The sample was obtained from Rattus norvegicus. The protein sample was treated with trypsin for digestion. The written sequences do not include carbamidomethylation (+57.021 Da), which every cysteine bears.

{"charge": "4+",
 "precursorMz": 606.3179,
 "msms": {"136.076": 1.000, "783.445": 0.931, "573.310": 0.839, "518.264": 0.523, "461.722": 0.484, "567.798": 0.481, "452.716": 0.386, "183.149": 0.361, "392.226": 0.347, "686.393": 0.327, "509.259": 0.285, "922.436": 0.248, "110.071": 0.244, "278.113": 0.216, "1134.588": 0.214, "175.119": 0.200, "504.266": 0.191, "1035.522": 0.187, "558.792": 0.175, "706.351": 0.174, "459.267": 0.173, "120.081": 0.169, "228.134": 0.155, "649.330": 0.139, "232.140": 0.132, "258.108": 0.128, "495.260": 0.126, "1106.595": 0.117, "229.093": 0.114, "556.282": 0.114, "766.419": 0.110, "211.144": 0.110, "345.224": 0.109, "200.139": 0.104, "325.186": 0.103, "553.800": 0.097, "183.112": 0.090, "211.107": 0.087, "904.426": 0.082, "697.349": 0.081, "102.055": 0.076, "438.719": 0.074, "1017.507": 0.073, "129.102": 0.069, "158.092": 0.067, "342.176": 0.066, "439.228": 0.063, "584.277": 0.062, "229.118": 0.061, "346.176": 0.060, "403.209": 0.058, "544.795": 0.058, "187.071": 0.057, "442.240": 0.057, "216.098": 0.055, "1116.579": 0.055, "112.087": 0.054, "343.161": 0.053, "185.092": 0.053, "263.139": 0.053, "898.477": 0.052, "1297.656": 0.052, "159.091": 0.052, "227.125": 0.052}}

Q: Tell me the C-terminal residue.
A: R = arginine.

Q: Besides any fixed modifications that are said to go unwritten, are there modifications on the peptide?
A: No.

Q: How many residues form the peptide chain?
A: Residues: 21.

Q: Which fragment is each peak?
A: Y immonium = 136.076; y7 = 783.445; y5 = 573.310; b9++ = 518.264; b8++ = 461.722; b10++ = 567.798; b8-H2O++ = 452.716; PL-CO internal = 183.149; y7++ = 392.226; y6 = 686.393; b9-H2O++ = 509.259; b8 = 922.436; H immonium = 110.071; YN internal = 278.113; b10 = 1134.588; y1 = 175.119; b9 = 1035.522; b10-H2O++ = 558.792; b12++ = 706.351; y4 = 459.267; NL internal = 228.134; b11++ = 649.330; y2 = 232.140; b3 = 258.108; a10 = 1106.595; NN internal = 229.093; y5-NH3 = 556.282; y7-NH3 = 766.419; PL internal = 211.144; y3 = 345.224; NL-CO internal = 200.139; PLN internal = 325.186; b8-H2O = 904.426; b12-H2O++ = 697.349; a1 = 102.055; b9-H2O = 1017.507; y1-NH3 = 158.092; LNN internal = 342.176; PLNN internal = 439.228; LD internal = 229.118; b2 = 187.071; y4-NH3 = 442.240; b10-H2O = 1116.579; R-NH3 immonium = 112.087; NLD internal = 343.161; VY internal = 263.139; y8 = 898.477; b11 = 1297.656

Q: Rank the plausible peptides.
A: EGAIHREEIVYNLDPLNNLGR
Conf.: 0.99

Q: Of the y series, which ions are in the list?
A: y1, y2, y3, y4, y5, y6, y7 and y8.